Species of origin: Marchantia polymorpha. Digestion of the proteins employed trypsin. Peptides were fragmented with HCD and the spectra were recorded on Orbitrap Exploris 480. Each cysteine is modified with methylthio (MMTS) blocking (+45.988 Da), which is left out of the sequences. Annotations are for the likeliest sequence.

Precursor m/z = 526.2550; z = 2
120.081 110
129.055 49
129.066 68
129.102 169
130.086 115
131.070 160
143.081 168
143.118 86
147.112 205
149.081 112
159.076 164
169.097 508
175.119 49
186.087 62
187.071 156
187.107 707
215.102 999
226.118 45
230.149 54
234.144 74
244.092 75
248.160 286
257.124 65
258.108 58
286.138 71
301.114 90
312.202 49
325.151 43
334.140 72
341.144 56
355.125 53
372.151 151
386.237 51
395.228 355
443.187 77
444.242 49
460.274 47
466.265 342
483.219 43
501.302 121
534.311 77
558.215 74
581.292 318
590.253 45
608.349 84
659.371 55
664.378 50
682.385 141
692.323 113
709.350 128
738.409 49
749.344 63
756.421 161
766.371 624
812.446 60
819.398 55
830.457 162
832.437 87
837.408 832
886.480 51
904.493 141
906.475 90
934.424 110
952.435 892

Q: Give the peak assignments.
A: imm(F) (120.081) | int(AG) (129.066) | y1-H2O (129.102) | y1-NH3 (130.086) | y1 (147.112) | int(DA-CO) (159.076) | int(GQ) (186.087) | int(DA) (187.071) | a2 (187.107) | b2 (215.102) | y2-H2O (230.149) | int(QD) (244.092) | y2 (248.160) | int(AGQ) (257.124) | b3 (286.138) | int(GQD) (301.114) | b4-H2O (325.151) | int(DAF) (334.140) | int(DAGQ) (372.151) | y3 (395.228) | y4 (466.265) | y5 (581.292) | y6-NH3 (692.323) | y6 (709.350) | y7-NH3 (749.344) | y7 (766.371) | y8-H2O (819.398) | y8 (837.408) | y9-H2O (934.424) | y9 (952.435)

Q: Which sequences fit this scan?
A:
  VDAGQDAFTK (high)

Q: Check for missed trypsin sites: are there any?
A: Missed cleavages: none.

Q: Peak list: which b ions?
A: b2 and b3.